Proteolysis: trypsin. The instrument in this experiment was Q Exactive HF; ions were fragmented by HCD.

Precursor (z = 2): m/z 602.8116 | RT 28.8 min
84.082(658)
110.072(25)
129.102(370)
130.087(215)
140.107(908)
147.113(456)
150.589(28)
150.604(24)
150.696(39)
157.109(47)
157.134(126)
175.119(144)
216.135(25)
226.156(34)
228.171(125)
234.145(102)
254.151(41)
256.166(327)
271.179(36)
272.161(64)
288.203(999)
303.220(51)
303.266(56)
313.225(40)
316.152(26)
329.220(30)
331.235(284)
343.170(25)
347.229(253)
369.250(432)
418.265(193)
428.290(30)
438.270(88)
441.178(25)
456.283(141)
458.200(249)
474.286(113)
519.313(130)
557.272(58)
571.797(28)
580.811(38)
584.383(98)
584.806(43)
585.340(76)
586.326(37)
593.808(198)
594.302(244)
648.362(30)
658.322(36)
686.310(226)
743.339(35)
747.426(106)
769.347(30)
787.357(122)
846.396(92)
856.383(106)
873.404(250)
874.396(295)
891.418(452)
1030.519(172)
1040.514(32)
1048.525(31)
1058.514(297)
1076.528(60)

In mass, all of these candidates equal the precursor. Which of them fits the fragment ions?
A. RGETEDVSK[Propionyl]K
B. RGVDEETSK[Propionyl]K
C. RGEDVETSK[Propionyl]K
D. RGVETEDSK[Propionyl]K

Answer: C (RGEDVETSK[Propionyl]K). b and y ions that find a matching peak: 8 for A, 11 for B, 14 for C and 7 for D.

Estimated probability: 0.90
Ion assignments:
147.113,y1
331.235,y2
418.265,y3
519.313,y4
648.362,y5
747.426,y6
1048.525,y9
343.170,b3
458.200,b4
557.272,b5
686.310,b6
787.357,b7
874.396,b8
1058.514,b9
129.102,y1-H2O
130.087,y1-NH3
313.225,y2-H2O
1030.519,y9-H2O
441.178,b4-NH3
769.347,b7-H2O
856.383,b8-H2O
1040.514,b9-H2O
846.396,a8
593.808,parent-H2O^2
594.302,parent-NH3^2
84.082,K-NH3 immonium